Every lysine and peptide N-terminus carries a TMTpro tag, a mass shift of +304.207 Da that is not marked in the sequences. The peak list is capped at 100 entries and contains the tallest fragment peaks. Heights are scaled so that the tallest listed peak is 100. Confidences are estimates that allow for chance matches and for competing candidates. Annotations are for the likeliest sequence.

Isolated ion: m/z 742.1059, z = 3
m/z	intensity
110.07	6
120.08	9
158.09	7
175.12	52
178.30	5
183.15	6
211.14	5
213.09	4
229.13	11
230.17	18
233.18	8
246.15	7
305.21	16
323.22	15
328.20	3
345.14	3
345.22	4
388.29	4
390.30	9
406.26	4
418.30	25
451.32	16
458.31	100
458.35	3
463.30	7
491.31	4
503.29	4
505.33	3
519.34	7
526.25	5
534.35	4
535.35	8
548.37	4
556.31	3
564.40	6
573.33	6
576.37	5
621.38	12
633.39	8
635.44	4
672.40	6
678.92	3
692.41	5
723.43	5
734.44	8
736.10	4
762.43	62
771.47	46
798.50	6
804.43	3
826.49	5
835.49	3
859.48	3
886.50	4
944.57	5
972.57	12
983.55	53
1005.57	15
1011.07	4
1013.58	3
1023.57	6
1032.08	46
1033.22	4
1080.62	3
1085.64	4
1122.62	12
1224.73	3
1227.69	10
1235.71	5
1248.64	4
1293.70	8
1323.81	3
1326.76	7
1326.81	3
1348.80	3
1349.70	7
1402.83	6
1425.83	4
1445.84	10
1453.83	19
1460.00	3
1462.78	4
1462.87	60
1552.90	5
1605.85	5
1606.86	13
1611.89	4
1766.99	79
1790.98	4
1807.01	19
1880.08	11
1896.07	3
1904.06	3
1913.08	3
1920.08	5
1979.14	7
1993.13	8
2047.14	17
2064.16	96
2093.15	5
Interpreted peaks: y1-NH3+ at 158.09, y1+ at 175.12, int(PL-CO) at 183.15, int(PL) at 211.14, int(PD) at 213.09, y2-NH3+ at 229.13, y2+ at 246.15, tag ion at 305.21, y3-NH3+ at 328.20, int(TGGE) at 345.14, y3+ at 345.22, a1+ at 390.30, b1+ at 418.30, y4+ at 458.31, b2+ at 519.34, int(PDVVD) at 526.25, a3+ at 548.37, y5-NH3+ at 556.31, y5+ at 573.33, b3+ at 576.37, b9++ at 621.38, b4+ at 633.39, y6+ at 672.40, int(PLIRPD) at 692.41, y13-NH3++ at 723.43, a5+ at 734.44, p-H2O+++ at 736.10, b5+ at 762.43, y7+ at 771.47, b13++ at 826.49, b6+ at 859.48, y8+ at 886.50, a7+ at 944.57, b7+ at 972.57, y9+ at 983.55, y10-NH3+ at 1122.62, b9-NH3+ at 1224.73, y11-NH3+ at 1235.71, y12-NH3+ at 1348.80, a11+ at 1425.83, y13-NH3+ at 1445.84, b11+ at 1453.83, y13+ at 1462.87, b12+ at 1552.90, b14+ at 1766.99, y17+ at 1807.01, b15+ at 1880.08, b16+ at 1979.14
Peptide matches:
#1 LTGGEPLIRPDVVDIVAR [confident]
Modified residues: only the fixed ones
Backbone bonds with an ion: 16 of 17
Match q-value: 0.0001
Precursor neutral mass: 2223.296 Da
Stretches of unproven order: I8-R9

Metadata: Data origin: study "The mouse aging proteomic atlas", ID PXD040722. The sample derives from Mus musculus. Recorded for this sample: strain: C57BL/6J; genotype: wild type; mixed in run: ages 6, 15, 24 and 30 months. The enzyme used for digestion was trypsin. Spectrometer: Orbitrap Fusion Lumos.